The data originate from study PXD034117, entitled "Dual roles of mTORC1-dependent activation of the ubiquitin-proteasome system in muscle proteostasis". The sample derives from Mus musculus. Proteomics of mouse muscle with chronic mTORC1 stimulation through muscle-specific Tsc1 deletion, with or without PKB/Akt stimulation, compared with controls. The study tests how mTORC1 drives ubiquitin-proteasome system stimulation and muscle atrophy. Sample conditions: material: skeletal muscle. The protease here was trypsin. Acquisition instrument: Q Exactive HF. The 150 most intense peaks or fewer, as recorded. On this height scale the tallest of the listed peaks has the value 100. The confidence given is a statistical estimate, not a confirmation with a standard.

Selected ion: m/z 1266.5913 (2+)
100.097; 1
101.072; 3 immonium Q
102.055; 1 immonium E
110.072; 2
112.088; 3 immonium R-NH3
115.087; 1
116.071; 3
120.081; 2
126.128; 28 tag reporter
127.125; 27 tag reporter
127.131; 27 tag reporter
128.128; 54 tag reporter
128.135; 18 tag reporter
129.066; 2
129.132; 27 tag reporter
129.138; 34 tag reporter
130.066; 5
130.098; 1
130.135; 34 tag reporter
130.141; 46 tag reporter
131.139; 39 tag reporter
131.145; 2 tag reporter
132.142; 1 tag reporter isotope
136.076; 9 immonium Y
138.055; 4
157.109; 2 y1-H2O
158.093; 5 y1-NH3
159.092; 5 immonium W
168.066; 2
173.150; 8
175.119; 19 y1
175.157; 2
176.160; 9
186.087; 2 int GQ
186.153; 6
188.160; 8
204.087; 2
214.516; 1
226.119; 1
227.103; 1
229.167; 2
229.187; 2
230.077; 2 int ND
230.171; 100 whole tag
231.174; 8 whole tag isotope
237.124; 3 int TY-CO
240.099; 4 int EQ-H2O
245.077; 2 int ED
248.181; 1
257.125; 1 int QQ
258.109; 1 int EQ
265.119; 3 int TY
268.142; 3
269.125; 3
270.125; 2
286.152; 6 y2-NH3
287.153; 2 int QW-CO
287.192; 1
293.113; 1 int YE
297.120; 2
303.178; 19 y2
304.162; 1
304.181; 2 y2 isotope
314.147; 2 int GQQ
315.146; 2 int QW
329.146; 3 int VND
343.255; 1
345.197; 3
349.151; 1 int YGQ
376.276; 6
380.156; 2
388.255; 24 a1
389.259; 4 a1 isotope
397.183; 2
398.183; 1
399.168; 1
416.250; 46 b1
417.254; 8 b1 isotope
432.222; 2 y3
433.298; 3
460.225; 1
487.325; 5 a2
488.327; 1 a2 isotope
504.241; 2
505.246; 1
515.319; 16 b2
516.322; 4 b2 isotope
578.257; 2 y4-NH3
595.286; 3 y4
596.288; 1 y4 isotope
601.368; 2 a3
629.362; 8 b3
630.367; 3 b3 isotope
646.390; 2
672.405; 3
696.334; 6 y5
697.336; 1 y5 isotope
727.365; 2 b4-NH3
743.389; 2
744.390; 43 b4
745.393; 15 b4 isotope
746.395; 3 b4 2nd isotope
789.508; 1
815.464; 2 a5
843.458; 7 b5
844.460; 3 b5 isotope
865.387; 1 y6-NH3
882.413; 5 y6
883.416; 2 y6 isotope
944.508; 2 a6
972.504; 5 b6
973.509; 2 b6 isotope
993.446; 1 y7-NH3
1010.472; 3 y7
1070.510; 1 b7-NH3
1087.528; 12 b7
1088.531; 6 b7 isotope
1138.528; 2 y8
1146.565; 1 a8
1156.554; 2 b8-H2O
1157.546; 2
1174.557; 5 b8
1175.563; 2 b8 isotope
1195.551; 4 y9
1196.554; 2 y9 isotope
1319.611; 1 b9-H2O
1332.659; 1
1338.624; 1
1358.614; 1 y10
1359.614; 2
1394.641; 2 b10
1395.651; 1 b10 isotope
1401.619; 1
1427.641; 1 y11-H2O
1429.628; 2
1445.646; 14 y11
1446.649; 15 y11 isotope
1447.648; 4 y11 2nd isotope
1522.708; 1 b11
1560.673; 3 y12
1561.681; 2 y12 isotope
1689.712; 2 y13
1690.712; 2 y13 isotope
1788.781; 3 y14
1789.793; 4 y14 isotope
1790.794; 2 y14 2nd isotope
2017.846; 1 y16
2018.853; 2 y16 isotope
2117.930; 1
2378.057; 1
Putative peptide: [TMT6plex]-WVNDVEDSYGQQWTYEQR [almost certain]
Calculated monoisotopic mass: 2531.1556 Da
Share of listed intensity explained: 88%
Bond coverage: 17 of 17
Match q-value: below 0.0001
Species: Mus musculus
Residues whose order the peaks leave open: none